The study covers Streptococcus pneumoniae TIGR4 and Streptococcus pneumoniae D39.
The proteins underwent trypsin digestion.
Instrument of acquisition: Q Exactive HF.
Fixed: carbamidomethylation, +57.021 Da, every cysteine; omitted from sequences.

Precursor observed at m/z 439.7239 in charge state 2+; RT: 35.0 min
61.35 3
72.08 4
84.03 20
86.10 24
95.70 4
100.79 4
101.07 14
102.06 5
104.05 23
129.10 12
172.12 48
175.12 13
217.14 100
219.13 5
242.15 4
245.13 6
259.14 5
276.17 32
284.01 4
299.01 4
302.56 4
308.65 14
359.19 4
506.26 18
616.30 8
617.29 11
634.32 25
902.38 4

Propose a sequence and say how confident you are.
MIQTETR (near certain, 99%)

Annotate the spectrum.
86.10 [imm(L/I)], 101.07 [imm(Q)], 102.06 [imm(E)], 104.05 [imm(M)], 175.12 [y1], 217.14 [a2], 242.15 [int(IQ)], 245.13 [b2], 259.14 [y2-NH3], 276.17 [y2], 308.65 [y5-H2O++], 506.26 [y4], 616.30 [y5-H2O], 617.29 [y5-NH3], 634.32 [y5]